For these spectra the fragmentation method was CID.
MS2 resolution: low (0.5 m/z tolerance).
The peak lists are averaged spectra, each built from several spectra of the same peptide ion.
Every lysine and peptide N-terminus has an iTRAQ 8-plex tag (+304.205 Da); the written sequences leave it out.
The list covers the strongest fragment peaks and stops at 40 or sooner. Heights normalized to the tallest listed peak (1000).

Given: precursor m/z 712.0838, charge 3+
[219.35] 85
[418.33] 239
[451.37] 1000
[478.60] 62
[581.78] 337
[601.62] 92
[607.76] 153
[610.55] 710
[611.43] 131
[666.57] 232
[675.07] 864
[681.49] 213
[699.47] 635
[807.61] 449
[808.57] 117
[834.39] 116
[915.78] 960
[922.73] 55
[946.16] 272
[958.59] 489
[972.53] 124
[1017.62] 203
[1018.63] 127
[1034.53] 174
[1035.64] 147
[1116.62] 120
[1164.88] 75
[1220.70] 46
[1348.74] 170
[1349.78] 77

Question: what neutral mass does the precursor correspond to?
That works out to 2133.230 Da: (m/z − 1.00728) × 3.

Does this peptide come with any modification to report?
No, there is none to report.

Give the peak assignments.
451.37 [y1], 699.47 [y3], 915.78 [y5], 972.53 [y6], 607.76 [y8 2+], 418.33 [b1], 807.61 [b4], 581.78 [b7 2+], 610.55 [b8 2+], 1348.74 [b9], 675.07 [b9 2+], 681.49 [y3-H2O], 478.60 [y6-NH3 2+], 1017.62 [b6-NH3], 601.62 [b8-H2O 2+], 808.57 [b4 isotope], 1018.63 [b6-NH3 isotope], 1349.78 [b9 isotope]

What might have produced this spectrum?
LLYLLNQGESFTK
Match confidence: very high
Other possibilities: none in contention

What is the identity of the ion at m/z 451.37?
Peak at m/z 451.37, assigned y1: the last residue (K), charge 1+.

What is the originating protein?
Coatomer subunit gamma (At4g34450, Q0WW26), residues 53 to 65.

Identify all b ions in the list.
b1, b4, b7, b8 and b9.

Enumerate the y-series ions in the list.
y1, y3, y5, y6 and y8.